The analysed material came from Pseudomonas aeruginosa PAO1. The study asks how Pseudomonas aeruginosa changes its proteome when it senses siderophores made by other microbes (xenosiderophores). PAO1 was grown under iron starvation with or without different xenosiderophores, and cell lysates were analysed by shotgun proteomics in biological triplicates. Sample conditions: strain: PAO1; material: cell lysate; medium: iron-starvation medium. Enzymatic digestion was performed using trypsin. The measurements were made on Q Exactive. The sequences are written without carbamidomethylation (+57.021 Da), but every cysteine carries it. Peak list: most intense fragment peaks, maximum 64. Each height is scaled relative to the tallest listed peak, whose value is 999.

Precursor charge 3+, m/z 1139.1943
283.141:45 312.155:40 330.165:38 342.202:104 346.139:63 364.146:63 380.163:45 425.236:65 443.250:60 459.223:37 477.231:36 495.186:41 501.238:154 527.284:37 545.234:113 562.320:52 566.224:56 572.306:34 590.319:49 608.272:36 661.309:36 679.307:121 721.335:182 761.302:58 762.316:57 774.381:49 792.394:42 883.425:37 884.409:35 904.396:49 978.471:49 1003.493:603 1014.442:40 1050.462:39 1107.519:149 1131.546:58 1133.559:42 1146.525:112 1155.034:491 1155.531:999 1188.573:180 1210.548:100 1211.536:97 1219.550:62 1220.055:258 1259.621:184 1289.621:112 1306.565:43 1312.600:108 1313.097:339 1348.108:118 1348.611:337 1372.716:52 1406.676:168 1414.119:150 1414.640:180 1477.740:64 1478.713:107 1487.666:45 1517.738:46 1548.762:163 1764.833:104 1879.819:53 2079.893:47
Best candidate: LLDTFMAWEPNAFDTDAAFAGQPGKGYGPDGR, very strong
Mods: none; Share of listed intensity explained: 70%; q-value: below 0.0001; Organism: Pseudomonas aeruginosa; Precursor neutral mass: 3414.561 Da; Order not fixed by the main ion series: L1-D3, M6-A7, P10-F13, T15-D16, P23-K25, G26-Y27, G28-R32
What each peak is: y5+ = 501.24; y7+ = 721.34; y10+ = 1003.49; y11+ = 1131.55; y12+ = 1188.57; y13+ = 1259.62; y14+ = 1406.68; y15+ = 1477.74; y16+ = 1548.76; y18+ = 1764.83; y19+ = 1879.82; y23++ = 1155.03; y24++ = 1219.55; y25++ = 1312.60; b3+ = 342.20; b4+ = 443.25; b5+ = 590.32; b7+ = 792.39; b8+ = 978.47; b9+ = 1107.52; b25++ = 1348.11; y23-NH3++ = 1146.53; y24-H2O++ = 1210.55; b4-H2O+ = 425.24; b5-H2O+ = 572.31; b7-H2O+ = 774.38; a5+ = 562.32; PNA internal = 283.14; LDT-H2O internal = 312.16; LDT internal = 330.17; TFM internal = 380.16; LDTF internal = 477.23; DTFM internal = 495.19; PNAFD internal = 545.23; y23++ 13C = 1155.53; b25++ 13C = 1348.61